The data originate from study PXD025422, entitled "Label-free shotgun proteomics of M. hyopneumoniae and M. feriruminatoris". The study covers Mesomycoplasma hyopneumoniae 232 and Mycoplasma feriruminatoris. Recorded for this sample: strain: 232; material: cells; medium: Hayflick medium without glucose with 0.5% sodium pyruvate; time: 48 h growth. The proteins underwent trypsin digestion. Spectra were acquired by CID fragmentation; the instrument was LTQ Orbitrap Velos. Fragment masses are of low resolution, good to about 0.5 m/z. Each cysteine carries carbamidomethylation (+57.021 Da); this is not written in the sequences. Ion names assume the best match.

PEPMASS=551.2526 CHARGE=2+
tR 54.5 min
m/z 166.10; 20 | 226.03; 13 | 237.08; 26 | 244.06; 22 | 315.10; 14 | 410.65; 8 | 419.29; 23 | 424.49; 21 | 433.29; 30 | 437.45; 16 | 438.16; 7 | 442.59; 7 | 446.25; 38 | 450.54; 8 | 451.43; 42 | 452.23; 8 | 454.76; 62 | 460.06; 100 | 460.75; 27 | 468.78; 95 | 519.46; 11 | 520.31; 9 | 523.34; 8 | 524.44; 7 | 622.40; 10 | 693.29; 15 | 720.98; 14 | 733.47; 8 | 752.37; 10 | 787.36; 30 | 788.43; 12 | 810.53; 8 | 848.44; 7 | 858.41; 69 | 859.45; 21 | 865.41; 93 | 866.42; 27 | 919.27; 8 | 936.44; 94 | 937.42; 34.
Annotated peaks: {"y1": 166.10, "b2-18": 226.03, "y2": 237.08, "b2": 244.06, "b3": 315.10, "b8^2": 433.29, "b9^2": 468.78, "b7": 752.37, "y7": 787.36, "y7 iso1": 788.43, "b8-17": 848.44, "y8": 858.41, "y8 iso1": 859.45, "b8": 865.41, "b8 iso1": 866.42, "b9-17": 919.27, "b9": 936.44, "b9 iso1": 937.42}
First choice: NEAGDHQLAF (firm)
Modifications: none | Elemental formula: C47H68N14O17 | Calculated mass: 1100.4887 Da | Error: +1.8 ppm | Bonds covered: 5 of 9 | Species: Mesomycoplasma hyopneumoniae | Termini: one end was not made by the enzyme